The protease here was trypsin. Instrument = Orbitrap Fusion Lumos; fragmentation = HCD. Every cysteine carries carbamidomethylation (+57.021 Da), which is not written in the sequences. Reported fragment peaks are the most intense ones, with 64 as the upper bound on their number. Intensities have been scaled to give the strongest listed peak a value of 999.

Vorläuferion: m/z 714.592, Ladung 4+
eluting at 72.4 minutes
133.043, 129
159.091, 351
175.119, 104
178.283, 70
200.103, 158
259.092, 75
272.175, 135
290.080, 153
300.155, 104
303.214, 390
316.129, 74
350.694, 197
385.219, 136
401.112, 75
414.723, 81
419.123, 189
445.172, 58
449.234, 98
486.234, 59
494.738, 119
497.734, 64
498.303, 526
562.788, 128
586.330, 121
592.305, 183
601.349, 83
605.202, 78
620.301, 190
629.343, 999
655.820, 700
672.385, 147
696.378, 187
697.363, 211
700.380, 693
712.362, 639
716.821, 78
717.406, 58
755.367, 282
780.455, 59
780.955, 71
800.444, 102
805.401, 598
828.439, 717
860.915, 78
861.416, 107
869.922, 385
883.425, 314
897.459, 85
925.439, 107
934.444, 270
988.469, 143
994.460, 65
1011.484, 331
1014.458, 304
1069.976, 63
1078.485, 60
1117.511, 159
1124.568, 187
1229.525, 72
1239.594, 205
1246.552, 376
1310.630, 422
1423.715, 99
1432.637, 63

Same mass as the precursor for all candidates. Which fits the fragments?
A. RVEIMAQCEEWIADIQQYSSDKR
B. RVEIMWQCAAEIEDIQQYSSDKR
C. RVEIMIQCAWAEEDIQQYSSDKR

The answer is RVEIMAQCEEWIADIQQYSSDKR, option A. How many b and y ions does each candidate match? 32 for A, 13 for B and 13 for C.

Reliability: 99%
Peak assignments: {"133.043": "immonium C(cam)", "159.091": "immonium W", "175.119": "y1", "200.103": "internal AQ", "259.092": "internal EE", "290.080": "internal CE", "300.155": "internal IAD", "303.214": "y2", "316.129": "internal EW", "350.694": "b6²⁺", "385.219": "b3", "401.112": "internal CEE-H2O", "414.723": "b7²⁺", "419.123": "internal CEE", "445.172": "internal EEW", "486.234": "internal WIAD", "494.738": "b8²⁺", "497.734": "y8-NH3²⁺", "498.303": "b4", "562.788": "y9²⁺", "592.305": "y5", "601.349": "a5", "605.202": "internal CEEW", "620.301": "y10²⁺", "629.343": "b5", "655.820": "y11²⁺", "672.385": "a6", "700.380": "b6", "712.362": "y12²⁺", "716.821": "b11²⁺", "755.367": "y6", "800.444": "a7", "805.401": "y13²⁺", "828.439": "b7", "860.915": "y14-H2O²⁺", "861.416": "y14-NH3²⁺", "869.922": "y14²⁺", "883.425": "y7", "925.439": "y15-H2O²⁺", "934.444": "y15²⁺", "988.469": "b8", "994.460": "y8-NH3", "1011.484": "y8", "1014.458": "y16²⁺", "1069.976": "y17-NH3²⁺", "1078.485": "y17²⁺", "1117.511": "b9", "1124.568": "y9", "1229.525": "b10-NH3", "1239.594": "y10", "1246.552": "b10", "1310.630": "y11", "1423.715": "y12", "1432.637": "b11"}